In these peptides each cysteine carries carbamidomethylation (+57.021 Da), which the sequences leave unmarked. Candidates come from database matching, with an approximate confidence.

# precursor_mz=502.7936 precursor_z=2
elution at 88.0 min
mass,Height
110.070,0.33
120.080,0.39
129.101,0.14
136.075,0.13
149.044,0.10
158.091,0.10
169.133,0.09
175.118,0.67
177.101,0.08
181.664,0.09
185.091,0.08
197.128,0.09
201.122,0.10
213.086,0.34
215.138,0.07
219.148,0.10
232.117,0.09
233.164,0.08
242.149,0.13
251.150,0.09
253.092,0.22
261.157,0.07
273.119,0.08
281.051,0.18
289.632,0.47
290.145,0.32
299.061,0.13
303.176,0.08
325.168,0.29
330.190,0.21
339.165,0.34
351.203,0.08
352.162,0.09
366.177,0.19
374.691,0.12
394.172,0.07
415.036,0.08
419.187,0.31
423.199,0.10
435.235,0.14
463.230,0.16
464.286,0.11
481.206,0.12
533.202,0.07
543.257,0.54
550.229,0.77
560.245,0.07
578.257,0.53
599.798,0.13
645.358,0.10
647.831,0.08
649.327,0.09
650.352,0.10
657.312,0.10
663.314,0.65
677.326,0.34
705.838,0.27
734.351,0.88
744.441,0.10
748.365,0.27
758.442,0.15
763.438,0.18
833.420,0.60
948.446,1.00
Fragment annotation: 351.203 (y(3) +GFK); 464.286 (y(4) +I); 650.352 (y(6) +AD); 763.438 (y(7) +I); 242.149 (b(2) +IQ); 129.101 (y(1)-H2O); 120.080 (F immonium)
Peptide: IQIADIGFK
How sure: probable, 90%
Modifications: none
Molecular formula: C47H77N11O13
Theoretical neutral mass: 1003.5702 Da
Explained intensity: 8%
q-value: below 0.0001
Protein: Sulfite reductase [ferredoxin] (sir, P9WJ03)
Protein positions: 470-478
Taxon: Mycobacterium tuberculosis
Observed mass: 1003.573 Da

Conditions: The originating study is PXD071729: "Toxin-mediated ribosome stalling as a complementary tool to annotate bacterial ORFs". Species of origin: Mycobacterium tuberculosis H37Rv. The enzyme used for digestion was trypsin. What were the spectra measured on? Orbitrap Eclipse.